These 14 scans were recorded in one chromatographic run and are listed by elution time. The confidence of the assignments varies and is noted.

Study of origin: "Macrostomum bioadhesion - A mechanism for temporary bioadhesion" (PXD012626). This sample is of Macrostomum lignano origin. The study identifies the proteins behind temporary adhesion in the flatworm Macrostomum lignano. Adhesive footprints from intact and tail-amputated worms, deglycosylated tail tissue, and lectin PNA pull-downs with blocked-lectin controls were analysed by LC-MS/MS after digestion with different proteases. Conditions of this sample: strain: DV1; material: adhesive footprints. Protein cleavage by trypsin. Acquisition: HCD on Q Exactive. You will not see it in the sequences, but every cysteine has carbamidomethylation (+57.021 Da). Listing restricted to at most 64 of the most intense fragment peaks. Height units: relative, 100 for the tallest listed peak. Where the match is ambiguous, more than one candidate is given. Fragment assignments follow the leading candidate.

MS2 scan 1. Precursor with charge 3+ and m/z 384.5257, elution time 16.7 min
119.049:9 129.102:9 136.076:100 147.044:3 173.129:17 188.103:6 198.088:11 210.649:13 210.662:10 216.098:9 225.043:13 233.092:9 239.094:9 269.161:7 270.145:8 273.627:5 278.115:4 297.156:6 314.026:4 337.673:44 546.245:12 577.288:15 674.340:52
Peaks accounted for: 577.288 [y5]; 674.340 [y6]; 337.673 [y6++]; 278.115 [b2]; 129.102 [y1-H2O]; 188.103 [int. NT-CO]; 198.088 [int. NT-H2O]; 216.098 [int. NT]; 136.076 [immonium Y]
Rank 1: YNTVPGGRCK (75%) or another sequence or form (25%)

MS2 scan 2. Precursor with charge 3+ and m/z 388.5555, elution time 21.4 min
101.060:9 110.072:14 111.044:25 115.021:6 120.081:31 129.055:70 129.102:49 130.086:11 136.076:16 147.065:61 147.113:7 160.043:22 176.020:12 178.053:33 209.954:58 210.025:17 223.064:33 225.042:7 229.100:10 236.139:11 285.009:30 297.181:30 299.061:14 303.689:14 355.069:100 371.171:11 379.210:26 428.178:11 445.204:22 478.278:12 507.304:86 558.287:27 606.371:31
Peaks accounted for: 147.113 [y1]; 507.304 [y4]; 606.371 [y5]; 303.689 [y5++]; 445.204 [b5]; 558.287 [b6]; 129.102 [y1-H2O]; 130.086 [y1-NH3]; 428.178 [b5-NH3]; 120.081 [immonium F]
Rank 1: KSDGGIVGFRK (90%)
Molecular formula: C51H86N16O15
Precursor error: -1.0 ppm
Share of listed intensity explained: 32%
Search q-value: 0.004

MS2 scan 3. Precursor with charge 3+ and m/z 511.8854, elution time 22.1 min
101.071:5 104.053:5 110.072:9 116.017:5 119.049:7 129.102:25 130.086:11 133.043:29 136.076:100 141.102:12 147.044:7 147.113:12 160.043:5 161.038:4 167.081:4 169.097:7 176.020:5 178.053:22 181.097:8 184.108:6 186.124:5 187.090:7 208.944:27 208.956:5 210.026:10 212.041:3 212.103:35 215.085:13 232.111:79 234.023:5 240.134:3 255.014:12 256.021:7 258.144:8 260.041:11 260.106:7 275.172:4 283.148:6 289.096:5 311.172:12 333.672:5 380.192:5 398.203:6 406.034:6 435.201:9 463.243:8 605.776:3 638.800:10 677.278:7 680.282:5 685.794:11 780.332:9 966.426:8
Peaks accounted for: 147.113 [y1]; 275.172 [y2]; 435.201 [y3]; 680.282 [y5]; 605.776 [y9++]; 685.794 [y10++]; 129.102 [y1-H2O]; 130.086 [y1-NH3]; 258.144 [y2-NH3]; 677.278 [y10-NH3++]; 101.071 [immonium Q]; 104.053 [immonium M]; 133.043 [immonium C(cam)]; 136.076 [immonium Y]
Rank 1: YCRLTCNMCQK (95%)
Molecular formula: C60H100N20O19S4
Precursor error: -0.8 ppm
Share of listed intensity explained: 36%
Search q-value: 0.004

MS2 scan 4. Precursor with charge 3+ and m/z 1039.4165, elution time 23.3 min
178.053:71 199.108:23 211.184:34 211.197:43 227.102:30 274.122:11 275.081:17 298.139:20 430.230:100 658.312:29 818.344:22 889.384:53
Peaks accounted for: 430.230 [y4]; 658.312 [y7]; 818.344 [y8]; 889.384 [y9]; 274.122 [b2]; 275.081 [int. NC]
Rank 1: ICGCGNQYGNSGDTANANCNVACGGNPGEK (60%) or another sequence or form (40%)

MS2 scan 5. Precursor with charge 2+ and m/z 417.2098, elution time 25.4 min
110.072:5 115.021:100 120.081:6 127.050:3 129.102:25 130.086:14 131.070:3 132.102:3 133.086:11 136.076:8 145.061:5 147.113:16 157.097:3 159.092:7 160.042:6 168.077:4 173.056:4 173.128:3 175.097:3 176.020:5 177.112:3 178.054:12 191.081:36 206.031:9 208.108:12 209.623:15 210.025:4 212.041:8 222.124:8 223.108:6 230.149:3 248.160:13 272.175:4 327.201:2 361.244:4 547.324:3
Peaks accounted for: 147.113 [y1]; 248.160 [y2]; 361.244 [y3]; 547.324 [y4]; 173.056 [b2]; 129.102 [y1-H2O]; 130.086 [y1-NH3]; 230.149 [y2-H2O]; 145.061 [a2]; 159.092 [immonium W]
Rank 1: DGNWITK (95%)
Molecular formula: C37H56N10O12
Precursor error: -3.4 ppm
Share of listed intensity explained: 25%
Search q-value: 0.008

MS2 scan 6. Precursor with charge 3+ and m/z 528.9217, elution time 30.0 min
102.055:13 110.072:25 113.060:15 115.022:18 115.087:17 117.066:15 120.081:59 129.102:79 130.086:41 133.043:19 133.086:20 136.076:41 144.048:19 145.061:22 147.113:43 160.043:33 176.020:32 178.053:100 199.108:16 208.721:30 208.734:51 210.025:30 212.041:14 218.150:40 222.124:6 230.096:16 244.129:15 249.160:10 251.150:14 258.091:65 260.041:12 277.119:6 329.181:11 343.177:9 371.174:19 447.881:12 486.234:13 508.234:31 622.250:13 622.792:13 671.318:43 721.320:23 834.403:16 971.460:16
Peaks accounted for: 147.113 [y1]; 218.150 [y2]; 622.250 [y5]; 721.320 [y6]; 834.403 [y7]; 971.460 [y8]; 486.234 [y8++]; 622.792 [y10++]; 671.318 [y11++]; 447.881 [y11+++]; 145.061 [b2]; 244.129 [b3]; 129.102 [y1-H2O]; 130.086 [y1-NH3]; 329.181 [y3-H2O]; 117.066 [a2]; 371.174 [int. PCI]; 508.234 [int. PCIH]; 102.055 [immonium E]; 110.072 [immonium H]; 133.043 [immonium C(cam)]
Rank 1: SGVPCIHIVCDEAK (99%)
Molecular formula: C66H109N19O22S2
Precursor error: -0.2 ppm
Share of listed intensity explained: 45%
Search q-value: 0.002

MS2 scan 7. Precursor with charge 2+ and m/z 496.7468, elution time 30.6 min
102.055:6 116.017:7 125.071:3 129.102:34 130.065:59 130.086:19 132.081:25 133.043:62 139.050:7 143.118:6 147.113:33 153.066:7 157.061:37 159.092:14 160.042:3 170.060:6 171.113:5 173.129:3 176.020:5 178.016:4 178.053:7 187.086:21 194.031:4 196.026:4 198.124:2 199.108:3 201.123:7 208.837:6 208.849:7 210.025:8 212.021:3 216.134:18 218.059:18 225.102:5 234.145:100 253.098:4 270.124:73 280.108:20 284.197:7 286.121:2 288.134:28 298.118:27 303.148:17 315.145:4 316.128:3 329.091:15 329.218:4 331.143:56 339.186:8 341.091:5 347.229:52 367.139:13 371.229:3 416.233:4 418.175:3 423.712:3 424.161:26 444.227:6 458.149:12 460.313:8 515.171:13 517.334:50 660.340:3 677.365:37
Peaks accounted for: 147.113 [y1]; 234.145 [y2]; 347.229 [y3]; 460.313 [y4]; 517.334 [y5]; 677.365 [y6]; 339.186 [y6++]; 316.128 [b2]; 129.102 [y1-H2O]; 130.086 [y1-NH3]; 216.134 [y2-H2O]; 329.218 [y3-H2O]; 660.340 [y6-NH3]; 423.712 [y7-NH3++]; 298.118 [b2-H2O]; 458.149 [b3-H2O]; 515.171 [b4-H2O]; 102.055 [a1]; 288.134 [a2]; 143.118 [int. GI-CO]; 171.113 [int. GI]; 173.129 [int. IS-CO]; 201.123 [int. IS]; 218.059 [int. CG]; 284.197 [int. GII]; 331.143 [int. CGI]; 371.229 [int. GIIS]; 444.227 [int. CGII]; 133.043 [immonium C(cam)]; 159.092 [immonium W]
Rank 1: EWCGIISK (98%)
Molecular formula: C44H69N11O13S
Precursor error: -0.7 ppm
Share of listed intensity explained: 61%
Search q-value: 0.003
Source protein: VWFA domain-containing protein (BOX15_Mlig022224g1, A0A267GJ37)

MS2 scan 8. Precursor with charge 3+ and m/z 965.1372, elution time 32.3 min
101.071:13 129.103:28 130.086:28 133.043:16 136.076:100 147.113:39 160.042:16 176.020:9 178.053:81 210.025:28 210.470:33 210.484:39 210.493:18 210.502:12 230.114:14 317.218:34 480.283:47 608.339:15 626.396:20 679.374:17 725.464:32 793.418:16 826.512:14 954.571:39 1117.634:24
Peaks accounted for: -
Rank 1: no reliable match

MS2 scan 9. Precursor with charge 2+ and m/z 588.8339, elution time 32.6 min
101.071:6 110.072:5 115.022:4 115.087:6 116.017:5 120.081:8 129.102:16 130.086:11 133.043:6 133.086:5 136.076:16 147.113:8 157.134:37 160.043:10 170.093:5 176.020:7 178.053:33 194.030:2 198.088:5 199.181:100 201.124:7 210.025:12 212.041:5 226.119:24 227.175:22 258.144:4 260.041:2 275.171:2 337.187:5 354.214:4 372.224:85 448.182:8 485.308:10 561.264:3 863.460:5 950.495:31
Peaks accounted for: 147.113 [y1]; 275.171 [y2]; 372.224 [y3]; 485.308 [y4]; 863.460 [y8]; 950.495 [y9]; 227.175 [b2]; 129.102 [y1-H2O]; 130.086 [y1-NH3]; 258.144 [y2-NH3]; 354.214 [y3-H2O]; 199.181 [a2]; 201.124 [int. IS]; 226.119 [int. PQ]; 101.071 [immonium Q]; 120.081 [immonium F]
Rank 1: IISGSSFLPQK (98%)
Molecular formula: C54H89N13O16
Precursor error: -1.5 ppm
Share of listed intensity explained: 66%
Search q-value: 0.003

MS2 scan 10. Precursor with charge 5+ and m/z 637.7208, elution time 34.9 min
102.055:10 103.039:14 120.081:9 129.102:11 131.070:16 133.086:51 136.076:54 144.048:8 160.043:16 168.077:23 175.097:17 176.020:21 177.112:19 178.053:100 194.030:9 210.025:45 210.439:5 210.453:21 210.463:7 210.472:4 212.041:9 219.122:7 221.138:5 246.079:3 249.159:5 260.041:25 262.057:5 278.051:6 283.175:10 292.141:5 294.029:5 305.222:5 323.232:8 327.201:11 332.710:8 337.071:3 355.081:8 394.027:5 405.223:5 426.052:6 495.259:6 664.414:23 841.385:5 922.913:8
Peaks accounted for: 664.414 [y6]; 332.710 [y6++]; 841.385 [b15++]; 922.913 [b16++]; 129.102 [y1-H2O]; 102.055 [immonium E]; 136.076 [immonium Y]
Rank 1: KADGSCVAKPHCPCIYLGTEYLPGHILK (60%) or another sequence or form (40%)

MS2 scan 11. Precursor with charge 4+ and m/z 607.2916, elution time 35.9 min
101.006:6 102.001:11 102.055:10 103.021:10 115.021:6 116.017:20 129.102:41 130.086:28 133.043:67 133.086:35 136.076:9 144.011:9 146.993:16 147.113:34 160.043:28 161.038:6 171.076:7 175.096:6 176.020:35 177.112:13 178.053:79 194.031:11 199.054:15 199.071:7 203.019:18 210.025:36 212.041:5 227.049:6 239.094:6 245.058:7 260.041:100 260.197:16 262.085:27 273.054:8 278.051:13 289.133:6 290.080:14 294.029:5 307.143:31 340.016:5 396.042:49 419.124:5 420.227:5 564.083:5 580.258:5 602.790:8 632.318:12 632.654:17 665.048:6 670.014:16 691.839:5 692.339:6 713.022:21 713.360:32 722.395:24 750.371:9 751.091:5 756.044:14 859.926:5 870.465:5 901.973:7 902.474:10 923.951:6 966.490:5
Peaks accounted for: 147.113 [y1]; 307.143 [y2]; 420.227 [y3]; 580.258 [y4]; 691.839 [y10++]; 632.318 [y14+++]; 670.014 [y15+++]; 713.022 [y16+++]; 756.044 [y17+++]; 290.080 [b2]; 419.124 [b3]; 923.951 [b14++]; 129.102 [y1-H2O]; 130.086 [y1-NH3]; 289.133 [y2-H2O]; 133.043 [a1]; 262.085 [a2]; 602.790 [precursor-H2O++++]; 102.055 [immonium E]; 136.076 [immonium Y]; 632.654 [y14+++ isotope]; 692.339 [y10++ isotope]; 713.360 [y16+++ isotope]
Rank 1: CEEINRIEIRYPCLCICK (98%)
Molecular formula: C101H168N30O31S4
Precursor error: -0.1 ppm
Share of listed intensity explained: 38%
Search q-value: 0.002

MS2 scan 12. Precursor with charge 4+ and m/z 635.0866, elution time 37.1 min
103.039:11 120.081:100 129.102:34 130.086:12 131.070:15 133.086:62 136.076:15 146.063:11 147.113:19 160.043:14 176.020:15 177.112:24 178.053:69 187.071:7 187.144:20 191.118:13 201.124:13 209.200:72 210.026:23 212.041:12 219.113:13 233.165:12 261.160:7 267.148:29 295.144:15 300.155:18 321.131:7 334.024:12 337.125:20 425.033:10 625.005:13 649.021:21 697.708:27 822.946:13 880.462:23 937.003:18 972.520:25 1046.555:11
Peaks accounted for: 147.113 [y1]; 822.946 [y15++]; 937.003 [y17++]; 625.005 [y17+++]; 972.520 [y18++]; 697.708 [y19+++]; 187.071 [b2]; 300.155 [b3]; 129.102 [y1-H2O]; 130.086 [y1-NH3]; 120.081 [immonium F]
Rank 1: ADIFFALDSSHSVGRRNFAVVTK (90%)
Molecular formula: C114H177N33O33
Precursor error: -0.5 ppm
Share of listed intensity explained: 34%
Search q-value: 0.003

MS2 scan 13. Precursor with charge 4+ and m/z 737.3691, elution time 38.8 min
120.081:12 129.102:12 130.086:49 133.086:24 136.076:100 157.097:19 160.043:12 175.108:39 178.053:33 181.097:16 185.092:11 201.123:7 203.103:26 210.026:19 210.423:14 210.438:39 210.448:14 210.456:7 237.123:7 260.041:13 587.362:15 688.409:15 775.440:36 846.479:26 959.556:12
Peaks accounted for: 587.362 [y6]; 688.409 [y7]; 775.440 [y8]; 846.479 [y9]; 959.556 [y10]; 203.103 [b2]; 129.102 [y1-H2O]; 130.086 [y1-NH3]; 185.092 [b2-H2O]; 175.108 [a2]; 157.097 [int. GV]; 136.076 [immonium Y]
Rank 1: TTYCGAGWRNSVYATGLELASTGAGVRK (60%) or another sequence or form (40%)

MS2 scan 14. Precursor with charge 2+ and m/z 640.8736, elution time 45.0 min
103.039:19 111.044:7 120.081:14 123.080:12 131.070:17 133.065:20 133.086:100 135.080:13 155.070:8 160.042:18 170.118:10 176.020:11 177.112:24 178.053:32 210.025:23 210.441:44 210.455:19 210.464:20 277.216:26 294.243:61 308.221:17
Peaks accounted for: -
Rank 1: unknown